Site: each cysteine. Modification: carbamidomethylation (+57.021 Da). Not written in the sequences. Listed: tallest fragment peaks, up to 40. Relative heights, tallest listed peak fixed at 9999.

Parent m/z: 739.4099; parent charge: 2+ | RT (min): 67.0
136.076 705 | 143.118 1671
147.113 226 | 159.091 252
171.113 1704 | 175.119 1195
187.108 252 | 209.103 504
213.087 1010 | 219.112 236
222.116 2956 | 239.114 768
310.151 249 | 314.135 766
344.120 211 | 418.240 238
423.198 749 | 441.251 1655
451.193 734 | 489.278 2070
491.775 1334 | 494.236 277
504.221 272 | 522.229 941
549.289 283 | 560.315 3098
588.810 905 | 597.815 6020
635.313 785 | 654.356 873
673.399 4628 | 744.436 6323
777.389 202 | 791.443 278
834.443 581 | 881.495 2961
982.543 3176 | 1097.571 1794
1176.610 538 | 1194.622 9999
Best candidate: GLLPDTHALAATAAR
Match probability: 99%
Calculated monoisotopic mass: 1476.8049 Da
Precursor error: +0.3 ppm
Intensity explained: 89%
Cleavages seen: 11 of 14
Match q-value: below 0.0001
From protein: 2-hydroxyacyl-CoA lyase (KK1_010833, A0A151TX24)
Species: Cajanus cajan
Neutral mass: 1476.805 Da
Ion assignments:
136.076 705 "?" | 143.118 1671 "a2"
147.113 226 "?" | 159.091 252 "?"
171.113 1704 "b2" | 175.119 1195 "y1"
187.108 252 "?" | 209.103 504 "internal HA"
213.087 1010 "internal PD" | 219.112 236 "?"
222.116 2956 "?" | 239.114 768 "internal TH"
310.151 249 "internal THA" | 314.135 766 "internal PDT"
344.120 211 "?" | 418.240 238 "y4"
423.198 749 "?" | 441.251 1655 "y9^2"
451.193 734 "internal PDTH" | 489.278 2070 "y5"
491.775 1334 "y10^2" | 494.236 277 "?"
504.221 272 "?" | 522.229 941 "internal PDTHA"
549.289 283 "y11^2" | 560.315 3098 "y6"
588.810 905 "y12-H2O^2" | 597.815 6020 "y12^2"
635.313 785 "internal PDTHAL" | 654.356 873 "y13^2"
673.399 4628 "y7" | 744.436 6323 "y8"
777.389 202 "?" | 791.443 278 "?"
834.443 581 "?" | 881.495 2961 "y9"
982.543 3176 "y10" | 1097.571 1794 "y11"
1176.610 538 "y12-H2O" | 1194.622 9999 "y12"

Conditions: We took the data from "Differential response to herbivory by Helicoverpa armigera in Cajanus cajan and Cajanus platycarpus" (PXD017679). Sample from Cajanus cajan. Sample details: material: leaf. Digestion protease: trypsin. The instrument in this experiment was Q Exactive HF.